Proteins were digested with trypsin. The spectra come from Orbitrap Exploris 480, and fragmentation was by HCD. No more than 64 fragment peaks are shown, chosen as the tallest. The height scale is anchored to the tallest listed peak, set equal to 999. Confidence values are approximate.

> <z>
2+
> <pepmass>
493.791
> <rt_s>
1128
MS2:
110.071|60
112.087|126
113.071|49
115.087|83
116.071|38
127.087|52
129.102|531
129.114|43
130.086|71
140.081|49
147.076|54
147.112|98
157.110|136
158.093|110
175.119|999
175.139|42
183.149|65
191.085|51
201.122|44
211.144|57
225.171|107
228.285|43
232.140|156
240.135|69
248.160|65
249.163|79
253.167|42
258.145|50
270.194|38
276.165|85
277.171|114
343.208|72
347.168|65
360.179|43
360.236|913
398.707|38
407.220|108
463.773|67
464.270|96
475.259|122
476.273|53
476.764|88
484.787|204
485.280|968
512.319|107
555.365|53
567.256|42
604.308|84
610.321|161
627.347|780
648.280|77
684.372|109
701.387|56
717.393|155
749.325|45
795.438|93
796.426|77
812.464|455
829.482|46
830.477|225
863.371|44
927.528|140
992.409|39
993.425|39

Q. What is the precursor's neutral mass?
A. Subtract 1.00728 from the m/z and multiply the result by 2: 985.567 Da.

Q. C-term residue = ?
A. R, that is, arginine.

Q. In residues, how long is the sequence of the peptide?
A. 8 residues long.

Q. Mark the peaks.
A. {"175.119": "y1 +R", "360.236": "y3 +GK", "475.259": "y4 +N[Deamidated]", "604.308": "y5 +E", "717.393": "y6 +I", "830.477": "y7 +L", "270.194": "b2 +RL", "512.319": "b4 +IE", "627.347": "b5 +N[Deamidated]", "684.372": "b6 +G", "812.464": "b7 +K", "157.110": "y1-H2O", "158.093": "y1-NH3", "343.208": "y3-NH3", "253.167": "b2-NH3", "610.321": "b5-NH3", "795.438": "b7-NH3", "129.114": "a1", "484.787": "p-H2O 2+", "485.280": "p-NH3 2+", "112.087": "imm. R-NH3"}

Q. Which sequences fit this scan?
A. RLIEN[Deamidated]GKR
Probability correct: 99%

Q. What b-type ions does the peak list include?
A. b2, b4, b5, b6 and b7.

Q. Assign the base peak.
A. Assignment for m/z 175.119: y1, i.e. the last residue (R), charge 1+.

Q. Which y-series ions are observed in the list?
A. y1, y3, y4, y5, y6 and y7.

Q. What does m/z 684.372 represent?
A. The identity of the m/z 684.372 peak is b6: the first 6 residues (RLIENG), charge 1+.